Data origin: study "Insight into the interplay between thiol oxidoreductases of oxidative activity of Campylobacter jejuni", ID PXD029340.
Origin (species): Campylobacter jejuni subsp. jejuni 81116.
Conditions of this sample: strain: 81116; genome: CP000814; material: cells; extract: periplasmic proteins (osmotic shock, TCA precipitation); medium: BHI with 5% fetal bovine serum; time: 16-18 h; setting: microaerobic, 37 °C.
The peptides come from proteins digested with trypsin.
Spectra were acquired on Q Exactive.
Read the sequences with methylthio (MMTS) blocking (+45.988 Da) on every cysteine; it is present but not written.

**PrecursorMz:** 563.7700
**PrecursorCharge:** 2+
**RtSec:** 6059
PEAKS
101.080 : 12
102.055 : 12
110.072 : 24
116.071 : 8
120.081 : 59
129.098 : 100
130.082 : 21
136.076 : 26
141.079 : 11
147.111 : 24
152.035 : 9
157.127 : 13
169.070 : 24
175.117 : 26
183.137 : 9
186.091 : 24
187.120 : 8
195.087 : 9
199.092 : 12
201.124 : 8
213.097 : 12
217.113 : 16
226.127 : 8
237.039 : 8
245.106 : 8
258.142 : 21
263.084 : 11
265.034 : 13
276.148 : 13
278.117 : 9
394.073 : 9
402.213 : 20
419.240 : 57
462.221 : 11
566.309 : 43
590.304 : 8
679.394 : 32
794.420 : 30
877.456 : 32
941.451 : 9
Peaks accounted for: 175.117: y1 | 419.240: y3 | 566.309: y4 | 679.394: y5 | 794.420: y6 | 941.451: y7 | 402.213: y3-17 | 877.456: y7-64 | 462.221: y7-18^2+ | 120.081: imm. F
Top hit: GQM(+15.99)DLFPFR
How sure: very strong, 99%
Also possible: n/a
Molecular formula: C51H75N13O14S
Monoisotopic mass: 1125.5277 Da
Error: -2.0 ppm
Intensity explained: 39%
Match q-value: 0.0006
Measured neutral mass: 1125.525 Da
Order not fixed by the main ion series: G1-Q2, P7-F8